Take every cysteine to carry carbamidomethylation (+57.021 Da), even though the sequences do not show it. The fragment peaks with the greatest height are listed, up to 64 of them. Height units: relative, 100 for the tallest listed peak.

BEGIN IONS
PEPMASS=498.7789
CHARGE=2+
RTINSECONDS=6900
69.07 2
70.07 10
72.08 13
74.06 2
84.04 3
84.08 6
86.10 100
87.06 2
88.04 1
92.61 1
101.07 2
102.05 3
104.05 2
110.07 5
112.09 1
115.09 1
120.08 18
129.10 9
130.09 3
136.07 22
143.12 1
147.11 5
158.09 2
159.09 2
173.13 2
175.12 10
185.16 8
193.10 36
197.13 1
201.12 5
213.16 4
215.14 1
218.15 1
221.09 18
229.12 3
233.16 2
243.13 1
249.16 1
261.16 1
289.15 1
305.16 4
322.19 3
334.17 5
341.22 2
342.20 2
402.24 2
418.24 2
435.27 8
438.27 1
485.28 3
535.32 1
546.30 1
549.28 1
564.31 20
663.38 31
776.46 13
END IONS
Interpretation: GYIVELFR
Confidence: 99%
Chemical formula: C48H73N11O12; Theoretical neutral mass: 995.5440 Da; Share of listed intensity explained: 83%; Backbone bonds with an ion: 6 of 7; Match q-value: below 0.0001; Protein's organism: Sparus aurata; Observed mass: 995.543 Da; Residues the ladder does not order: G1-Y2
Peak annotations:
ion	m/z
y1	175.12
y2	322.19
y3	435.27
y4	564.31
y5	663.38
y6	776.46
b2	221.09
b3	334.17
y1-NH3	158.09
y2-NH3	305.16
y3-NH3	418.24
y4-H2O	546.30
a2	193.10
IV-CO internal	185.16
VE-CO internal	201.12
IV internal	213.16
EL-CO internal	215.14
VE internal	229.12
LF-CO internal	233.16
EL internal	243.13
LF internal	261.16
IVE internal	342.20
Imm-V	72.08
Imm-E-H2O	84.04
Imm-L/I	86.10
Imm-E	102.05
Imm-R-NH3	112.09
Imm-F	120.08
Imm-Y	136.07

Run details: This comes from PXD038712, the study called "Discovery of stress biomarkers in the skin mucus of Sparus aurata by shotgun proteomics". Sample from Sparus aurata. Sample conditions: material: skin mucus; treatment: hypoxia. The protease here was trypsin. Instrument: Q Exactive.